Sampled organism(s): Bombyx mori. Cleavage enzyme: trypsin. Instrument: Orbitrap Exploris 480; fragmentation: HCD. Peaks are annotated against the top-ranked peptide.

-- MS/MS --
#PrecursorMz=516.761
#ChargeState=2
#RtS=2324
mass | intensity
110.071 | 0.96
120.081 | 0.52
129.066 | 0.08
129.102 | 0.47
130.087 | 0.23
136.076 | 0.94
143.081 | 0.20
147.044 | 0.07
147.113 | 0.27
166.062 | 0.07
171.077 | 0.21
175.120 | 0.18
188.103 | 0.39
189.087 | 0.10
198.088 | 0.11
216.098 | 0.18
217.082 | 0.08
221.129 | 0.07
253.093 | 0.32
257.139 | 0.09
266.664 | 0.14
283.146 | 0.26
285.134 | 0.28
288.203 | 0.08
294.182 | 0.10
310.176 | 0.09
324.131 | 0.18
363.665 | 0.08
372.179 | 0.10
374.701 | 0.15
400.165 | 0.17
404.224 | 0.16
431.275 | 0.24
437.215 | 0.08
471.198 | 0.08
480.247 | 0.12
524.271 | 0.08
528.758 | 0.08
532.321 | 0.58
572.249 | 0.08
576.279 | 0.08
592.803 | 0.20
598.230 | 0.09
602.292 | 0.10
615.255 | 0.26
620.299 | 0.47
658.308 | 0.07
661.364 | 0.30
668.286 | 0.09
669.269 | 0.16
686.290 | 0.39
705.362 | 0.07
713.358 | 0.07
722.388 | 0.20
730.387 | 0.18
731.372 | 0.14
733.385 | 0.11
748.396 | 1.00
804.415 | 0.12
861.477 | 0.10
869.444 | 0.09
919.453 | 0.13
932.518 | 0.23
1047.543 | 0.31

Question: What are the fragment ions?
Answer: 147.113 = y1 +K, 294.182 = y2 +F, 480.247 = y4 +GE, 722.388 = y6 +NK, 129.102 = y1-H2O, 130.087 = y1-NH3, 705.362 = y6-NH3, 283.146 = a2, 120.081 = imm(F), 136.076 = imm(Y)

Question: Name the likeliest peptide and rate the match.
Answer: YFNKGEFK
Est. probability: 0.99
Probable second peptide in the scan: KNTFHDAISETQR, charge 3, m/z 516.25; its peaks: 175.120 = y1, 404.224 = y3, 620.299 = y5, 733.385 = y6, 919.453 = y8